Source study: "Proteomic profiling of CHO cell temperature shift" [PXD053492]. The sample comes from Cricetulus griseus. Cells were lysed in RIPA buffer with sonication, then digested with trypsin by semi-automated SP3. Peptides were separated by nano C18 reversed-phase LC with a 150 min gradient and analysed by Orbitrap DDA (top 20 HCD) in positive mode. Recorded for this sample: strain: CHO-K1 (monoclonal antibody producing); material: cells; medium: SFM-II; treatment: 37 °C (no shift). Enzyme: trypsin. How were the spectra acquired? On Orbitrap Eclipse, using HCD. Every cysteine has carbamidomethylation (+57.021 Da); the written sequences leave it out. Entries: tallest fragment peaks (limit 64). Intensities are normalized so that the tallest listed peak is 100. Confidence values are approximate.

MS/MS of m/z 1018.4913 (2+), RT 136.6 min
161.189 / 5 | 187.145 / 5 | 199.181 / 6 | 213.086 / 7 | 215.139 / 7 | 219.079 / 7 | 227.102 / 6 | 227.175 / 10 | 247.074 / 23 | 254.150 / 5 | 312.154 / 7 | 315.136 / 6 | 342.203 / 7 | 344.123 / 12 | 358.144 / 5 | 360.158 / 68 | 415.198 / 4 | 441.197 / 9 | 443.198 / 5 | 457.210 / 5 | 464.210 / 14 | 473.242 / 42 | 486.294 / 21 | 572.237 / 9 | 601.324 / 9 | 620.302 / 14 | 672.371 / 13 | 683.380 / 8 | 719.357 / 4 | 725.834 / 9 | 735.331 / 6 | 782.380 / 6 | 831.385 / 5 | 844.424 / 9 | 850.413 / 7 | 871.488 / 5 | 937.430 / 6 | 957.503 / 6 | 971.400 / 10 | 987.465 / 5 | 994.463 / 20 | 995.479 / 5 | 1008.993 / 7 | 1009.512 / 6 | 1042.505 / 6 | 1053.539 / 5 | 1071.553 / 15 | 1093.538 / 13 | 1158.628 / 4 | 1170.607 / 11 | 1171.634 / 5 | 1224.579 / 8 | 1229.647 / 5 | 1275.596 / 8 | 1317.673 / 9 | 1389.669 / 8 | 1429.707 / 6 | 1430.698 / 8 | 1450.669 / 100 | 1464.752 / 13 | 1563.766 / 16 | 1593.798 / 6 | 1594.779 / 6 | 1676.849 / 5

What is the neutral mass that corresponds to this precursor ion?
By the relation M = (m/z − 1.00728) × 2, M is 2034.968 Da.

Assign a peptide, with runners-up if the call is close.
MPDVEFFVNLGDWPLEK (prob. 98%)

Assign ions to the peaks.
344.12 → b3
415.20 → a4
443.20 → b4
486.29 → y4
572.24 → b5
672.37 → y5
844.42 → y7
957.50 → y8
1053.54 → y9-H2O
1071.55 → y9
1170.61 → y10
1317.67 → y11
1464.75 → y12
1593.80 → y13

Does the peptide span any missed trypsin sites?
No site was missed.

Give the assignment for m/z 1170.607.
Identity of m/z 1170.607: y10 - the last 10 residues (VNLGDWPLEK), charge 1+.

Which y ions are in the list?
y4, y5, y7, y8, y9, y10, y11, y12 and y13.

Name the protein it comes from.
KDEL motif-containing protein 1 (H671_2g5847, A0A061IJC9), residues 227 to 243 (shared; other genes: 1).